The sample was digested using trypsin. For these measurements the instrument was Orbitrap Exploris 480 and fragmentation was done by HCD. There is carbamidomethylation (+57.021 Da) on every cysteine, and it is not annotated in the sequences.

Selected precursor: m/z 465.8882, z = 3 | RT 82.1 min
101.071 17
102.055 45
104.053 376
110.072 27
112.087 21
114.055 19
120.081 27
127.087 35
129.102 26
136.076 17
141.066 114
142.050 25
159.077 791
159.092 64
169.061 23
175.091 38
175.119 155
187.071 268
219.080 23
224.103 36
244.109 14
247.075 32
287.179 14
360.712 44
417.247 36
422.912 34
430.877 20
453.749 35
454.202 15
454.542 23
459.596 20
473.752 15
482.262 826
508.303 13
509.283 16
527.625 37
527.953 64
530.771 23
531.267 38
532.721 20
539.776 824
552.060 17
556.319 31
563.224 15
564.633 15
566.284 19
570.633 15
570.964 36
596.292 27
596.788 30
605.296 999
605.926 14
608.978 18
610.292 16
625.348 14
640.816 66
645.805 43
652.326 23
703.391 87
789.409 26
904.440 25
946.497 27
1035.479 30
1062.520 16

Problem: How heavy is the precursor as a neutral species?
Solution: 1394.643 Da [(m/z − 1.00728) × 3].

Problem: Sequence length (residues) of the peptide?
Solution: Residue count: 11.

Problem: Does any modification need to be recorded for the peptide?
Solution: No modifications to list.

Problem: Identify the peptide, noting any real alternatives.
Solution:
1) DAMDGWFRLER - confident

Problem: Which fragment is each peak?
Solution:
- 175.119: y1
- 417.247: y3
- 287.179: y4^2
- 360.712: y5^2
- 453.749: y6^2
- 482.262: y7^2
- 539.776: y8^2
- 605.296: y9^2
- 640.816: y10^2
- 187.071: b2
- 556.319: y4-NH3
- 703.391: y5-NH3
- 946.497: y7-NH3
- 473.752: y7-NH3^2
- 530.771: y8-H2O^2
- 531.267: y8-NH3^2
- 596.292: y9-H2O^2
- 596.788: y9-NH3^2
- 169.061: b2-H2O
- 159.077: a2
- 219.080: int. MD-CO
- 244.109: int. GW
- 247.075: int. MD
- 102.055: imm. E
- 104.053: imm. M
- 112.087: imm. R-NH3
- 120.081: imm. F
- 159.092: imm. W

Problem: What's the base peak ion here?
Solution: The annotation at m/z 605.296 is y9^2, which stands for the last 9 residues (MDGWFRLER), charge 2+.

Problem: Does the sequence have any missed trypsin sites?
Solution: 1 in total, after R8.

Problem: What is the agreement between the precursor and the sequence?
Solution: The error is +1.9 ppm relative to the theoretical m/z of 465.8873.